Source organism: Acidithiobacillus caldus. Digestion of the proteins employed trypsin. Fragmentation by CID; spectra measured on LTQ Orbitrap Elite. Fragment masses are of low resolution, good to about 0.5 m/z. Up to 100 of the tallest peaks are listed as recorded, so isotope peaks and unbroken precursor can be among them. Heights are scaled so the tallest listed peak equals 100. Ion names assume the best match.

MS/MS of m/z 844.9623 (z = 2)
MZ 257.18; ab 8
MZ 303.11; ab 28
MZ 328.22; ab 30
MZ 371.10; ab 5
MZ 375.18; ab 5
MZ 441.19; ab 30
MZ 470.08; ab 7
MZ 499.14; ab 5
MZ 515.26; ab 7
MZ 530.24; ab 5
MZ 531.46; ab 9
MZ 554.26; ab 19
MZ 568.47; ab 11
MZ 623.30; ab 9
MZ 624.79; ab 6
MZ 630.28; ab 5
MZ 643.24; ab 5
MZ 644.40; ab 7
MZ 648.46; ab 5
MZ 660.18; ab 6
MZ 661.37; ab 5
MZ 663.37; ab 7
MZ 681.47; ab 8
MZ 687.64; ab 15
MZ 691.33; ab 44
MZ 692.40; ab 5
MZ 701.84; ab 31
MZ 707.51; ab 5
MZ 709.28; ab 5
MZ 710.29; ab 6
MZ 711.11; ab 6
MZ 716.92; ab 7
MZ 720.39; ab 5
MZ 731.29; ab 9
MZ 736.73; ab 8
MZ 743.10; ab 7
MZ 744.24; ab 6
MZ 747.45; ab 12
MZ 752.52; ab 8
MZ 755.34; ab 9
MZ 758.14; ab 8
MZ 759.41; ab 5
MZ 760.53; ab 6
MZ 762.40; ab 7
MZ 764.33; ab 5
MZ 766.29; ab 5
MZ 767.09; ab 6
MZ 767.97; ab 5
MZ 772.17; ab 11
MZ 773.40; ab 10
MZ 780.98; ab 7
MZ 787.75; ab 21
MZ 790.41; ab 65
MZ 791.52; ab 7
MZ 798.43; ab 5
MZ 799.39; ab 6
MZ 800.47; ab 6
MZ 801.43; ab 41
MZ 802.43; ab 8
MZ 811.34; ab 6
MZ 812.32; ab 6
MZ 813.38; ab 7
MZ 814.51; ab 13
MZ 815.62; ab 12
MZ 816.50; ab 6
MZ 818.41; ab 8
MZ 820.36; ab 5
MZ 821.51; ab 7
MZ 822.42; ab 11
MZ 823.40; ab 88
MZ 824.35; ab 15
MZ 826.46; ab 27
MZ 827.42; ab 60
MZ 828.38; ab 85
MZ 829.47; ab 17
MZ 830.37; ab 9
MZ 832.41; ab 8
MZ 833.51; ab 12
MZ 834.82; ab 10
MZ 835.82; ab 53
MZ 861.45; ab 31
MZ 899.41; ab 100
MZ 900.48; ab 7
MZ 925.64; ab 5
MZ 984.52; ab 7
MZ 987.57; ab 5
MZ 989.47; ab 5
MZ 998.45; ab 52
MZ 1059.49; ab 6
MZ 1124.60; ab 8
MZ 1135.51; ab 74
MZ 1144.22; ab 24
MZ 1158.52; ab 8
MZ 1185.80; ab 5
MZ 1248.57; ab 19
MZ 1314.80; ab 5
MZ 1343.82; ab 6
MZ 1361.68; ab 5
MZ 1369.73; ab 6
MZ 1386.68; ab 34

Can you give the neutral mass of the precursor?
Computed: 1687.910 Da. Method: (m/z − 1.00728) × 2.

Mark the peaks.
[(899.41, "y8"), (828.38, "y7"), (1135.51, "y10"), (790.41, "b8"), (835.82, "prec-H2O 2+"), (998.45, "y9"), (691.33, "b7"), (1386.68, "b14"), (861.45, "b9"), (328.22, "b4"), (441.19, "b5"), (303.11, "y2"), (554.26, "b6"), (1248.57, "y11"), (829.47, "y7 isotope"), (568.47, "y10 2+"), (731.29, "y6"), (758.14, "b15 2+"), (1158.52, "b12"), (681.47, "y12 2+"), (257.18, "b3"), (900.48, "y8 isotope"), (791.52, "b8 isotope"), (762.40, "a8"), (716.92, "y13 2+"), (663.37, "a7"), (624.79, "y11 2+"), (811.34, "y7-NH3"), (660.18, "y5"), (643.24, "y5-NH3"), (692.40, "b7 isotope"), (1361.68, "y12")]

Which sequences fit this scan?
(carb)-AAAALLHVAPAELDQR [probable, 85%]

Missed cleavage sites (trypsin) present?
No site was missed.

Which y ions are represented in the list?
y2, y5, y6, y7, y8, y9, y10, y11, y12 and y13.

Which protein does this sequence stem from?
Alanine--tRNA ligase (alaS, A0A1E7YJ44), residues 718 to 733; number of other genes with the same peptide: 1.